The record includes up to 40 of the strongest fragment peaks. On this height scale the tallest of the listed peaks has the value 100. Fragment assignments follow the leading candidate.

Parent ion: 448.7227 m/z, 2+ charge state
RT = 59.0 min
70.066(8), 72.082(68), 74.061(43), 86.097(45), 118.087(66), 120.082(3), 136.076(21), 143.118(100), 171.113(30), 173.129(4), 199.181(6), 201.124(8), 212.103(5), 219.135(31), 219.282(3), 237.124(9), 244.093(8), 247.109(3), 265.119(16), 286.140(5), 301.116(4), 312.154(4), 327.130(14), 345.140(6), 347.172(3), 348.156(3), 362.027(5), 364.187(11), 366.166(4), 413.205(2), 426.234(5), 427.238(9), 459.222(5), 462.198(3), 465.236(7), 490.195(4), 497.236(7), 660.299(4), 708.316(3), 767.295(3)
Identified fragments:
- 143.118: a2
- 72.082: immonium V
- 118.087: y1
- 86.097: immonium L/I
- 74.061: immonium T
- 219.135: y2
- 171.113: b2
- 136.076: immonium Y
- 265.119: int TY
- 364.187: y3-H2O
- 237.124: int TY-CO
- 201.124: y2-H2O
- 244.093: int DGA
- 497.236: b6-H2O
- 465.236: y4-H2O
- 345.140: int DGAT
- 286.140: b3
- 366.166: int TYT
- 660.299: b7-H2O
- 348.156: int TYT-H2O
- 708.316: y7-H2O
- 247.109: int TY-H2O
ID: GLDGATYTV
Reliability: highly likely
Runners-up: none in contention
Monoisotopic mass: 895.4287 Da; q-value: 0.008; Neutral mass: 895.431 Da; Residues the ladder does not order: G1-L2, G4-Y7

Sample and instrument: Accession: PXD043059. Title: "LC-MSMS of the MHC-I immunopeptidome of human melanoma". Species of origin: Homo sapiens. Sample conditions: extract: MHC class I immunoprecipitated peptides. No enzymatic digestion preceded the measurement of these peptides. Source instrument: orbitrap.